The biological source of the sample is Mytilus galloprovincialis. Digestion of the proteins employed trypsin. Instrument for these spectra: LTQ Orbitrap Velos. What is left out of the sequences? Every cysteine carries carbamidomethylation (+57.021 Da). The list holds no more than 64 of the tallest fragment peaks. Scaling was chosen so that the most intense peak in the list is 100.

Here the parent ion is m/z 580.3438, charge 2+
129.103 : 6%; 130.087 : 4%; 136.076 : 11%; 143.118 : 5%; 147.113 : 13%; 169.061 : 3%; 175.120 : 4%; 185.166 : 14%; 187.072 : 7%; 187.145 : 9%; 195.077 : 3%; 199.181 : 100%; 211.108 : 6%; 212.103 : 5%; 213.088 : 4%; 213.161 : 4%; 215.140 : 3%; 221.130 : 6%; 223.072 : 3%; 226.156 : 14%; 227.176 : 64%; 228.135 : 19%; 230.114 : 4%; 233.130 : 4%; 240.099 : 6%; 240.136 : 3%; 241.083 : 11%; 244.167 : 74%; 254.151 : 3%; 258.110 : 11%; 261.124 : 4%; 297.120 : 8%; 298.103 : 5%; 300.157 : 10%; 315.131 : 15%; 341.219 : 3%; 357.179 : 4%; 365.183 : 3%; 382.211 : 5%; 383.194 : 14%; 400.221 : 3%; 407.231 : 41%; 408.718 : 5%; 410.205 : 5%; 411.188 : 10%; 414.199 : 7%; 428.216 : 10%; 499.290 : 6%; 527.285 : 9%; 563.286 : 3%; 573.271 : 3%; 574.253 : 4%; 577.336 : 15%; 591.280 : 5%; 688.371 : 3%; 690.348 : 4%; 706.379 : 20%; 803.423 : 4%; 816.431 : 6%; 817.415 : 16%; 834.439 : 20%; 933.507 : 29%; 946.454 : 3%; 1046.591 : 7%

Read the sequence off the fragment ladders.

The precursor's neutral mass is 1158.673 Da, given m/z 580.3438 and charge 2+.

y ladder from the C-terminus, baseline water + proton = 19.018:
y1 147.113: +128.095 = K
y2 244.167: +97.054 = P
y3 407.231: +163.064 = Y
y5 577.336: +170.105 = possibly A + V, or G + L/I
y6 706.379: +129.043 = E
y7 834.439: +128.060 = Q
y8 933.507: +99.068 = V
y9 1046.591: +113.084 = L/I
What remains between the final y ion and the whole peptide (MH+)? 113.09 = L/I

Together the steps give LLVQE<170.105>YPK, with each open stretch written as its mass. Each L may be isoleucine.

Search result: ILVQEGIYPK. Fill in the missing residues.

Gap 170.105 -> GI (170.106)
Peptide mass: 1158.665 Da (calculated).

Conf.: 99%
Peaks accounted for: a2 199.181 | y2 244.167 | b2 227.176 | y3 407.231 | y8 933.507 | y7 834.439 | y6 706.379 | int VQ 228.135 | y7-17 817.415 | y5 577.336 | int QEG 315.131 | y2-18 226.156 | int LV-28 185.166 | y1 147.113 | Imm-Y 136.076 | int QE 258.110 | int QEGI 428.216 | int EGI 300.157 | int QEG-18 297.120 | int EG 187.072 | int VQEG 414.199 | y9 1046.591 | y7-18 816.431 | y1-18 129.103 | int QE-18 240.099 | y7-18^2 408.718 | int LV 213.161 | int YP-28 233.130 | int VQE 357.179 | int QE-28 230.114 | int YP 261.124 | y1-17 130.087 | int EG-18 169.061 | int LVQ 341.219 | y6-18 688.371